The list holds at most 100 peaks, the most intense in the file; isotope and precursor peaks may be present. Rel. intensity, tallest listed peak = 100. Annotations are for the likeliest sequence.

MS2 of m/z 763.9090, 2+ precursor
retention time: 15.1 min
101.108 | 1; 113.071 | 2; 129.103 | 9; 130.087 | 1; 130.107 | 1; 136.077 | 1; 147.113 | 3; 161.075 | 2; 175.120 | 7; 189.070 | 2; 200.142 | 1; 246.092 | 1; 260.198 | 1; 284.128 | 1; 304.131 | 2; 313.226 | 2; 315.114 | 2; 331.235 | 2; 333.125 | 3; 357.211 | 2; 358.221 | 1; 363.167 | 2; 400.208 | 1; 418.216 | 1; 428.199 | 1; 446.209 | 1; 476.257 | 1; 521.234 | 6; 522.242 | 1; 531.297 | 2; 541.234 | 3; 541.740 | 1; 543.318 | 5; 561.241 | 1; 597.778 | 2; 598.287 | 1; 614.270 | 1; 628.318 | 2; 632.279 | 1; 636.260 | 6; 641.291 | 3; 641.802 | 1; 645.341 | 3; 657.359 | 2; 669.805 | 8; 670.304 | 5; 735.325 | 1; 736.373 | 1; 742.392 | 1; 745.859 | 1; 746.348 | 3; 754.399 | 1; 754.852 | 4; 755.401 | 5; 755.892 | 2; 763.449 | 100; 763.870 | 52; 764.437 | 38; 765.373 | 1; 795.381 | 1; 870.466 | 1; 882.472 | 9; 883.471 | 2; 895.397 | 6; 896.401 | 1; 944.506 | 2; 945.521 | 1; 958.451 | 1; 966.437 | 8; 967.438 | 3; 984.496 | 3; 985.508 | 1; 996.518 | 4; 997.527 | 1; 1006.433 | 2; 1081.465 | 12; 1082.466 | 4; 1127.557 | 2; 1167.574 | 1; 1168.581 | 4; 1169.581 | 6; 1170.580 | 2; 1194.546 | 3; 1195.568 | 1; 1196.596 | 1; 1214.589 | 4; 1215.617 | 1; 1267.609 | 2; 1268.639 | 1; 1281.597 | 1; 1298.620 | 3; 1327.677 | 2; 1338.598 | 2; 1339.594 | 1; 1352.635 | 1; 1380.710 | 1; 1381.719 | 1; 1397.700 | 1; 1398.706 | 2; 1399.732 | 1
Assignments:
ion	m/z
a1	101.108
y1-H2O	129.103
y1-NH3	130.087
y1-H2O iso1	130.107
y1	147.113
b2	200.142
y2	260.198
int(PDA)	284.128
b3	313.226
int(SMN-H2O)	315.114
y3	331.235
int(SMN)	333.125
int(LSMN)	446.209
b5	531.297
y5	543.318
b6-NH3	628.318
b6	645.341
y6	657.359
b7	742.392
parent-NH3²⁺	755.401
b8	870.466
y8	882.472
y8 iso1	883.471
b9	984.496
b9 iso1	985.508
y9	996.518
y9 iso1	997.527
y10	1127.557
a11	1168.581
b11	1196.596
y11	1214.589
b12	1267.609
y12	1327.677
b13	1380.710
b13 iso1	1381.719
y13	1398.706
Best match: KALSMNPQNPDAIK
Est. probability: 0.99
Alternatives: -
Modified residues: none | Chemical formula: C65H111N19O21S | Calculated monoisotopic mass: 1525.7923 Da | Cleavages seen: 12 of 13 | Taxon: Nitratidesulfovibrio vulgaris | Neutral mass: 1525.803 Da | Stretches of unproven order: P10-D11

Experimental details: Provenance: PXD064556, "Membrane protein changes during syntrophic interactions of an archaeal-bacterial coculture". The study's record names Nitratidesulfovibrio vulgaris str. Hildenborough and Methanococcus maripaludis S2. Stationary-phase cells pelleted, washed, sonicated in Tris; 100 µg protein reduced, alkylated and trypsin-digested by protein aggregation capture; peptides analysed by EASY nanoLC1000 with Orbitrap Exploris 480 MS/MS, label-free. Sample details: material: whole cells; medium: CCMA medium, anaerobic, 37 °C; time: stationary phase. Digestion protease: trypsin. The fragmentation method was HCD, and the measurements were made on Orbitrap Exploris 480.